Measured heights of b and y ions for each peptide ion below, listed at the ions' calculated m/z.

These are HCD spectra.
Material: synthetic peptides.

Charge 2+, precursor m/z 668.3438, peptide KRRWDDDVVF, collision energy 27
166.086 / 10 (y1), 265.155 / 5 (y2), 371.709 / 32 (b5++), 429.222 / 50 (b6++), 441.304 / 2 (b3)
486.736 / 100 (b7++), 536.270 / 23 (b8++), 585.804 / 43 (b9++), 604.296 / 5 (y9++), 742.411 / 4 (b5)
1051.484 / 3 (y8)

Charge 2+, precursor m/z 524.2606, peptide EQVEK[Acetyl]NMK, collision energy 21
147.113 / 11 (y1), 258.108 / 22 (b2), 278.153 / 9 (y2), 346.176 / 3 (y5++), 357.177 / 5 (b3)
392.196 / 32 (y3), 395.710 / 35 (y6++), 459.739 / 3 (y7++), 562.302 / 52 (y4), 691.344 / 100 (y5)
790.413 / 72 (y6), 901.408 / 1 (b7)

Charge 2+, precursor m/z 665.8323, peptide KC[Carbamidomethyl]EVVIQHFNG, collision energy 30
190.082 / 13 (y2), 289.133 / 35 (b2), 337.151 / 19 (y3), 365.202 / 3 (b6++), 418.175 / 18 (b3)
429.231 / 3 (b7++), 474.210 / 85 (y4), 497.761 / 100 (b8++), 517.244 / 25 (b4), 571.295 / 46 (b9++)
601.785 / 5 (y10++), 602.268 / 33 (y5), 616.312 / 41 (b5), 628.316 / 35 (b10++), 715.352 / 35 (y6)
729.396 / 38 (b6), 814.421 / 33 (y7), 857.455 / 82 (b7), 913.489 / 20 (y8), 994.514 / 24 (b8)
1042.532 / 27 (y9), 1141.582 / 3 (b9), 1202.562 / 35 (y10)

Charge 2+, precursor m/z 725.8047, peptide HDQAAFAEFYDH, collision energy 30
156.077 / 100 (y1), 253.093 / 90 (b2), 271.104 / 53 (y2), 371.169 / 12 (b7++), 381.152 / 19 (b3)
434.167 / 23 (y3), 452.189 / 23 (b4), 509.225 / 3 (b9++), 523.226 / 26 (b5), 581.235 / 22 (y4)
670.294 / 20 (b6), 710.278 / 12 (y5), 741.331 / 14 (b7), 781.315 / 14 (y6), 870.374 / 30 (b8)
928.384 / 14 (y7), 999.421 / 13 (y8), 1017.442 / 16 (b9), 1070.458 / 14 (y9), 1180.506 / 10 (b10)
1198.516 / 10 (y10), 1295.533 / 21 (b11), 1313.543 / 19 (y11)